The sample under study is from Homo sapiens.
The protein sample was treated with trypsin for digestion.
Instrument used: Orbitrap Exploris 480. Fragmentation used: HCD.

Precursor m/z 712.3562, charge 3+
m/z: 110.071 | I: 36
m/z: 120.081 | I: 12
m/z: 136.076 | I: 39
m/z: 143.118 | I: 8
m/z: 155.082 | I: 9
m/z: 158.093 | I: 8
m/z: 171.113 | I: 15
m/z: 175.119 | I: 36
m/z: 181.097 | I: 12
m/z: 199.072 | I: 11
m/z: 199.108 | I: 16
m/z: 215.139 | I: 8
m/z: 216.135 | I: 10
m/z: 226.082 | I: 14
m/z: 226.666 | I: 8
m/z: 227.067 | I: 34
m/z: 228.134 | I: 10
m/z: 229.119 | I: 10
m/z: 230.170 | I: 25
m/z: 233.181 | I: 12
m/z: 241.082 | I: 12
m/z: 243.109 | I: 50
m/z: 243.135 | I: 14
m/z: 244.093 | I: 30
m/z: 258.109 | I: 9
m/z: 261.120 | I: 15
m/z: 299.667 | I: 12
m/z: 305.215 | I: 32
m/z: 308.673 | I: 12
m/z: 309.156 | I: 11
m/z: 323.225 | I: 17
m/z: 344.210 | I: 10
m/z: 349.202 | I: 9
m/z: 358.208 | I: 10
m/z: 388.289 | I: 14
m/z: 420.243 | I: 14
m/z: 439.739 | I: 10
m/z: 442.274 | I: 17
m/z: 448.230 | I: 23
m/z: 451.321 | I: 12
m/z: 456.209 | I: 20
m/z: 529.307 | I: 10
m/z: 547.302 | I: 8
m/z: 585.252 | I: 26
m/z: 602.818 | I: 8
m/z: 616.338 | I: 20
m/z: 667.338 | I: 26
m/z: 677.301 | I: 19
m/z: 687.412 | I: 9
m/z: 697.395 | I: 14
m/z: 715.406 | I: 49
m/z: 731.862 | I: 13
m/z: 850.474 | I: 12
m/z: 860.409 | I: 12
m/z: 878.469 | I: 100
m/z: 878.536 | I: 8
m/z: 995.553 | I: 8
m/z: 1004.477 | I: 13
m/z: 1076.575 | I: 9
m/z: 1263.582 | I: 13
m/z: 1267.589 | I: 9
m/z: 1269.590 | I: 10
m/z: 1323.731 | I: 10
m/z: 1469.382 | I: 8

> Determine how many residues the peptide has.
The peptide is 16 residues long.

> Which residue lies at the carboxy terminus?
Asparagine, written N.

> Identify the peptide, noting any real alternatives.
#1 [TMTpro]-HSSVYPTQEELEAVQN (99%)

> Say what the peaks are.
y2 +QN	261.120
b1 +[TMTpro]-H	442.274
b2 +S	529.307
b3 +S	616.338
b3^2	308.673
b4 +V	715.406
b4^2	358.208
b5 +Y	878.469
b5^2	439.739
b7 +PT	1076.575
b8^2 +Q	602.818
b9^2 +E	667.338
b10^2 +E	731.862
y2-H2O	243.109
y2-NH3	244.093
b3-H2O^2	299.667
b4-H2O	697.395
b4-H2O^2	349.202
a4	687.412
a5	850.474
int. PTQE	456.209
int. PTQEE	585.252
H immonium	110.071
Y immonium	136.076
tag ion	305.215

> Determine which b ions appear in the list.
b1, b2, b3, b4, b5, b7, b8, b9 and b10.